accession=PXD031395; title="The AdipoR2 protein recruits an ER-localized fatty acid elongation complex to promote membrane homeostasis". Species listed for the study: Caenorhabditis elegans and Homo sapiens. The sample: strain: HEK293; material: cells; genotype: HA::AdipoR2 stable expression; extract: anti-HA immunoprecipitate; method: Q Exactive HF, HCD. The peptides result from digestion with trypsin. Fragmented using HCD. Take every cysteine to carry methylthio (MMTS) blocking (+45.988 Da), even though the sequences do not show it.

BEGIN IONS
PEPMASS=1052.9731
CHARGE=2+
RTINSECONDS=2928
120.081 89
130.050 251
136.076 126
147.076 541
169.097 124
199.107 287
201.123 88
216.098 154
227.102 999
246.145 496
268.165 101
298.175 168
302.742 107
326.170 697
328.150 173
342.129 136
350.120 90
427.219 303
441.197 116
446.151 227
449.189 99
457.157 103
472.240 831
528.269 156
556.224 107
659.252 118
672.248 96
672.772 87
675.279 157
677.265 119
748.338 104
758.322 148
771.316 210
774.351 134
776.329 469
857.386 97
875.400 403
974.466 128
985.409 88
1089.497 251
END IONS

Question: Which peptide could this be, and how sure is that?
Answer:
#1 TPEVTCVVVDVSQDDPEVQ | 99%

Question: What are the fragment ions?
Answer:
y(1)-17	130.050
y(1)	147.076
b(2)	199.107
int VT	201.123
int SQ	216.098
int PE	227.102
y(2)	246.145
int PEV	326.170
b(3)	328.150
int DPE	342.129
int VTC	350.120
b(4)	427.219
int DPEV	441.197
int SQDD	446.151
int VTCV	449.189
int DDPE	457.157
y(4)	472.240
b(5)	528.269
b(6)-18	659.252
int PEVTCV	675.279
b(6)	677.265
a(7)	748.338
b(7)-18	758.322
b(7)	776.329
b(8)-18	857.386
b(8)	875.400
b(9)	974.466
b(10)	1089.497

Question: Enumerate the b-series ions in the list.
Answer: b2, b3, b4, b5, b6, b7, b8, b9 and b10.

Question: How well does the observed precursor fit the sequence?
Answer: Calculated m/z 1052.9743 implies an error of -1.1 ppm.